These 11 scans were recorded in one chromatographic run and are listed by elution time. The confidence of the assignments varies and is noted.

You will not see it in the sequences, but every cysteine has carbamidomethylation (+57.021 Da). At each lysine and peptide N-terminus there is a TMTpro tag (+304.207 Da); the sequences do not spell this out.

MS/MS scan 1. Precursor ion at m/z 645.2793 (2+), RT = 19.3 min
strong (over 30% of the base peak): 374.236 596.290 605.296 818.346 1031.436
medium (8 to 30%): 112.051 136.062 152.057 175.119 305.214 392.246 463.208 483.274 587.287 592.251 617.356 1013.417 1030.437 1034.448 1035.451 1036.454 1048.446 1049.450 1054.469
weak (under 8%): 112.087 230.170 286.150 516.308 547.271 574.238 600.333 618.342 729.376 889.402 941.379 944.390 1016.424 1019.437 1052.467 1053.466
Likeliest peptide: S(+79.97)PEECQR (probable)
Fragment assignments:
| m/z | ion |
|---|---|
| 175.12 | y1 |
| 463.21 | y3 |
| 592.25 | y4 |
| 818.35 | y6 |
| 286.15 | y2-NH3 |
| 574.24 | y4-H2O |
| 600.33 | b3-H3PO4 |
| 729.38 | b4-H3PO4 |
| 889.40 | b5-H3PO4 |
| 596.29 | precursor-H3PO4++ |
| 112.09 | immonium R-NH3 |
| 305.21 | whole tag |

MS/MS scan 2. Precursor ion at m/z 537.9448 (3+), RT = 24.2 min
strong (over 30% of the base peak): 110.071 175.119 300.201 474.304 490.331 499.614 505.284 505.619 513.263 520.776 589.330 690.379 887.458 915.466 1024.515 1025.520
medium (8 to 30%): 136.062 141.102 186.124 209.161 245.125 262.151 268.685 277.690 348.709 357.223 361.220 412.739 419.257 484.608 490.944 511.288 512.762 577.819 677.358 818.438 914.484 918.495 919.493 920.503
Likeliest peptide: no confident match

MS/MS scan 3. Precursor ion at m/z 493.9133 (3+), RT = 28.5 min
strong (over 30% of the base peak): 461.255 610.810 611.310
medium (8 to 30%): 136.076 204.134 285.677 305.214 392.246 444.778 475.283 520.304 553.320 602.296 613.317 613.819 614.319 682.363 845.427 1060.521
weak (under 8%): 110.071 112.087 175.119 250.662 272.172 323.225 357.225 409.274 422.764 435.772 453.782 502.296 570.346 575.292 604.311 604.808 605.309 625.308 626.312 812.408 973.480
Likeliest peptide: SQYEGRIS(+79.97)R (probable)
Fragment assignments:
| m/z | ion |
|---|---|
| 175.12 | y1 |
| 611.31 | y4 |
| 392.25 | b1 |
| 520.30 | b2 |
| 812.41 | b4 |
| 357.23 | y3-H3PO4 |
| 570.35 | y5-H3PO4 |
| 285.68 | y5-H3PO4++ |
| 502.30 | b2-H2O |
| 461.26 | precursor-H3PO4+++ |
| 112.09 | immonium R-NH3 |
| 136.08 | immonium Y |
| 305.21 | whole tag |

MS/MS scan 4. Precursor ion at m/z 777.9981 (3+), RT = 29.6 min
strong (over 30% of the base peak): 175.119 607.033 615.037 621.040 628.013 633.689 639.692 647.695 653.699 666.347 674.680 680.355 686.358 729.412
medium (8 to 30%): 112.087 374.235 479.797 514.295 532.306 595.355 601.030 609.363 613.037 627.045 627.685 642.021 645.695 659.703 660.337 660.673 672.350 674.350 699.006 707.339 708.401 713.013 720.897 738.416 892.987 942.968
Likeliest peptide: no peptide assigned

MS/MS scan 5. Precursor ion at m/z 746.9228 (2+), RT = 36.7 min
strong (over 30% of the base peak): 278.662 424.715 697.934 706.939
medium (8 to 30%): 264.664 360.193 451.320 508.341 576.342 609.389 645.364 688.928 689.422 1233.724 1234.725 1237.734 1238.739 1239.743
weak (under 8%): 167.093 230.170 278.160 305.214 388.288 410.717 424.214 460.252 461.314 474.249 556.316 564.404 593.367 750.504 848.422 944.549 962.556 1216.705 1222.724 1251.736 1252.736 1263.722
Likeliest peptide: RDS(+79.97)SVIK (favoured)
Fragment assignments:
| m/z | ion |
|---|---|
| 451.32 | y1 |
| 564.40 | y2 |
| 750.50 | y4 |
| 461.31 | b1 |
| 576.34 | b2 |
| 645.36 | b3-H3PO4 |
| 944.55 | b6-H3PO4 |
| 697.93 | precursor-H3PO4++ |
| 305.21 | whole tag |

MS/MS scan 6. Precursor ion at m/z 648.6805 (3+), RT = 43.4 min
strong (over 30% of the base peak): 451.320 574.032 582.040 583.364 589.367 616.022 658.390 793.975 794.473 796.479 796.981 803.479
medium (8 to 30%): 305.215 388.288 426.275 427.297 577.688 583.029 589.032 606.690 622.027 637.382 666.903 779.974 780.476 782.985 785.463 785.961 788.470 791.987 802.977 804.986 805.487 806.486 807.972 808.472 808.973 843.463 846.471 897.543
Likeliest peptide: no peptide assigned

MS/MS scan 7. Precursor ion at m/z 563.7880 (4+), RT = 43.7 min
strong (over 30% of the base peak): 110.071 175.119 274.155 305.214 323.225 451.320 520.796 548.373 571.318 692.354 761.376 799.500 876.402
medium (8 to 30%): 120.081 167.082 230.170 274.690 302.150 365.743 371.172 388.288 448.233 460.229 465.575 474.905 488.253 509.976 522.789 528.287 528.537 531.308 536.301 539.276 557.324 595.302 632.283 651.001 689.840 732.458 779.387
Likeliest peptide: SGPAS(+79.97)GPSVPTGRAMPSRR (outside chance) / SGPASGPSVPTGRAMPS(+79.97)RR (outside chance) / S(+79.97)GPASGPSVPTGRAMPSRR (outside chance)
Same sequence; the site is what is uncertain.
Fragment assignments for the leading candidate:
| m/z | ion |
|---|---|
| 175.12 | y1 |
| 305.21 | whole tag |

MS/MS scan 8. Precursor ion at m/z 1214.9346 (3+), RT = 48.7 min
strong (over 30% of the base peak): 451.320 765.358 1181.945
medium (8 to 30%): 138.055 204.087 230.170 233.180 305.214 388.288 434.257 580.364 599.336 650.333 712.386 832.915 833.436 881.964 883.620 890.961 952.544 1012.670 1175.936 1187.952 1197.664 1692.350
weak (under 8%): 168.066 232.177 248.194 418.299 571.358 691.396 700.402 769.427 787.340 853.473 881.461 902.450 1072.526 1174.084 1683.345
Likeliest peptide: LALSTRYS(+79.97)PDEMNNS(+79.97)PNFEEKK (outside chance) / LALS(+79.97)TRYSPDEMNNS(+79.97)PNFEEKK (outside chance) / LALS(+79.97)TRYS(+79.97)PDEMNNSPNFEEKK (outside chance) / LALST(+79.97)RYSPDEMNNS(+79.97)PNFEEKK (outside chance)
Same sequence; the site is what is uncertain.
Fragment assignments for the leading candidate:
| m/z | ion |
|---|---|
| 451.32 | y1 |
| 883.62 | y2 |
| 1012.67 | y3 |
| 571.36 | y4++ |
| 890.96 | y9++ |
| 418.30 | b1 |
| 881.96 | y9-H2O++ |
| 305.21 | whole tag |

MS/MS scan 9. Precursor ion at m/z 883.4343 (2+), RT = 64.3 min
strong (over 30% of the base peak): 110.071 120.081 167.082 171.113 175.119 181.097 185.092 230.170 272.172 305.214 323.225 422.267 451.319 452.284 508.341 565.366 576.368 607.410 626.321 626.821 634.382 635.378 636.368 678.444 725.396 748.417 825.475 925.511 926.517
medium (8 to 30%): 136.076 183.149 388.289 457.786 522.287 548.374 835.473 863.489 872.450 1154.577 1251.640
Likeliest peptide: no reliable match

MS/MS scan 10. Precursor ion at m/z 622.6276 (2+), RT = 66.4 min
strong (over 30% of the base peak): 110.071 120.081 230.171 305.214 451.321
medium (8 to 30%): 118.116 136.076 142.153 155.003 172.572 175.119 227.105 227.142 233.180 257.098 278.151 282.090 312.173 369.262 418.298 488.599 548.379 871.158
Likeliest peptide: no reliable match

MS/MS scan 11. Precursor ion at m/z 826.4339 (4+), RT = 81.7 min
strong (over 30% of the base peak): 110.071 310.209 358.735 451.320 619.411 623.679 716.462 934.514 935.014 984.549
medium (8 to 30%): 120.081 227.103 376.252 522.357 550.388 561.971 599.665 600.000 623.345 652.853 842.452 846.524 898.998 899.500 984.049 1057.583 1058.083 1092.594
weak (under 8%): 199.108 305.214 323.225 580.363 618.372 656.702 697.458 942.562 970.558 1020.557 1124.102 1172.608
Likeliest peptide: no reliable match

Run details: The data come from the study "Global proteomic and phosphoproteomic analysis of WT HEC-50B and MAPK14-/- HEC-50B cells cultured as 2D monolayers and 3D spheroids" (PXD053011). This one is from Homo sapiens. Experimental condition: strain: HEC-50B; material: cells; time: 12 days culture; extract: phosphopeptides (Fe-NTA enrichment); mixed conditions: wild type and MAPK14 knockout, 2D monolayer and 3D spheroid; fraction: 1. The enzyme used for digestion was trypsin. Which instrument and fragmentation? Orbitrap Exploris 480 and HCD.